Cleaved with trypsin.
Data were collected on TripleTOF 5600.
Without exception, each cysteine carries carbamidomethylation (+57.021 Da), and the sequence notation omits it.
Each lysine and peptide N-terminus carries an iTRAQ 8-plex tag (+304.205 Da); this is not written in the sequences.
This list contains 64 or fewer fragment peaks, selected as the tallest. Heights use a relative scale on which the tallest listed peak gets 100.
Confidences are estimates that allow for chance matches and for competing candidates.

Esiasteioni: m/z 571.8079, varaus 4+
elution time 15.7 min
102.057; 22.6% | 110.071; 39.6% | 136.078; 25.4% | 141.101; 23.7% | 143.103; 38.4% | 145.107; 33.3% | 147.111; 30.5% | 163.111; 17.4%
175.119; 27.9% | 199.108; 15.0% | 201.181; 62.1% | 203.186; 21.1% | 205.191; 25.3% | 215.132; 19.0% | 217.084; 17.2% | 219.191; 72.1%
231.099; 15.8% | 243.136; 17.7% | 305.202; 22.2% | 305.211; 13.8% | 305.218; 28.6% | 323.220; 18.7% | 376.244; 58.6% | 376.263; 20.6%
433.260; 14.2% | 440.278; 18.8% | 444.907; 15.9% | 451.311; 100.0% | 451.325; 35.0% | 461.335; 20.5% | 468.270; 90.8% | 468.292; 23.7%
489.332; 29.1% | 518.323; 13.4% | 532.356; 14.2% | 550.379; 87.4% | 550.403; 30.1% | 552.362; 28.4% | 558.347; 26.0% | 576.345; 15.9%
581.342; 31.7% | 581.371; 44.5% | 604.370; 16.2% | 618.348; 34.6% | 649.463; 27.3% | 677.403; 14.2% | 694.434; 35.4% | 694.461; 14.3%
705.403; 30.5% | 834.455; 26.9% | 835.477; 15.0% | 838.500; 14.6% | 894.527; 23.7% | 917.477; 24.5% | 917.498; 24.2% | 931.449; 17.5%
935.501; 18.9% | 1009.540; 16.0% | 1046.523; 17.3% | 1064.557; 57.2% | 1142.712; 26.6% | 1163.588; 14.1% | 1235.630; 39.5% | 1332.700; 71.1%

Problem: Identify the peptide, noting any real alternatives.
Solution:
* YIIEEPPEDAESKR	high, 99%

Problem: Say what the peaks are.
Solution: b1 = 468.27, y9 = 1332.70, b2 = 581.37, y8 = 1235.63, b3 = 694.43, y1 = 175.12, immonium Y = 136.08, y5 = 894.53, a1 = 440.28, y6 = 1009.54, y9+++ = 444.91, y3 = 694.46, intact tag = 305.21

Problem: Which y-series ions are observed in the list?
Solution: y1, y3, y5, y6, y8 and y9.